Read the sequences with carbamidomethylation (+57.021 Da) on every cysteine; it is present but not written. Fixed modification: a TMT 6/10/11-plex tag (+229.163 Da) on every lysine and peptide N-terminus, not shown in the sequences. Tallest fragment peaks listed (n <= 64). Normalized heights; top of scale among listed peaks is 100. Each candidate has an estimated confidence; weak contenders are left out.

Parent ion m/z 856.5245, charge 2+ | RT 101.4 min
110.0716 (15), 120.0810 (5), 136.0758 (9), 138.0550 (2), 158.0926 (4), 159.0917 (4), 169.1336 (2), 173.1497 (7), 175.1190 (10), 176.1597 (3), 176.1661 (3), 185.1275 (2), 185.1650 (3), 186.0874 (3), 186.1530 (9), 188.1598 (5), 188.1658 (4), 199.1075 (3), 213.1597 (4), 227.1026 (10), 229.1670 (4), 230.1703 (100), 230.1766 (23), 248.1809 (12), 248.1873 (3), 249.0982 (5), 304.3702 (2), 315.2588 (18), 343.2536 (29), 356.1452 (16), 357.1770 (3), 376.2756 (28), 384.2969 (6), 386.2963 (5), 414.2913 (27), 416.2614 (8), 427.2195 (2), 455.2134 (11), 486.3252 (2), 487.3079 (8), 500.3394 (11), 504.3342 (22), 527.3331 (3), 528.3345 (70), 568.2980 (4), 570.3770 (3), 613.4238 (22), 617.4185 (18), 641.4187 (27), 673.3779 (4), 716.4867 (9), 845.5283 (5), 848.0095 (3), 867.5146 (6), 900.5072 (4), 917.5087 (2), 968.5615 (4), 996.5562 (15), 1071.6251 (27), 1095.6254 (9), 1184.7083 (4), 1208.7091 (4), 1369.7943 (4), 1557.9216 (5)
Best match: LANLPEEVIQK
Match probability: 99%
Other possibilities: none
Modifications: only the fixed ones
Calculated monoisotopic mass: 1711.0286 Da
Error: +3.4 ppm
Protein: DNA mismatch repair protein Msh6 (MSH6, P52701)
Species: Homo sapiens
Neutral mass: 1711.034 Da
Order not shown by the fragments: P5-E6
Ions assigned: 230.1703 intact tag, 528.3345 b3, 343.2536 b1, 376.2756 y1, 414.2913 b2, 641.4187 b4, 1071.6251 y7, 504.3342 y2, 613.4238 a4, 617.4185 y3, 315.2588 a1, 356.1452 int(PEE), 996.5562 b7, 500.3394 a3, 455.2134 int(PEEV), 227.1026 int(PE), 1095.6254 b8, 716.4867 y4, 487.3079 y2-NH3, 867.5146 b6, 386.2963 a2, 845.5283 y5, 568.2980 int(PEEVI), 968.5615 a7, 1208.7091 b9, 158.0926 int(AN-CO), 1369.7943 y10, 1184.7083 y8, 213.1597 int(VI), 199.1075 int(PE-CO), 186.0874 int(AN), 185.1650 int(VI-CO), 848.0095 prec-NH3++, 486.3252 y2-H2O

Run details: Source organism: Homo sapiens. Conditions of this sample: run type: fraction series; material: cells; fraction: 5. Proteolytic enzyme: trypsin. MS2 spectra: HCD, acquired on Q Exactive HF.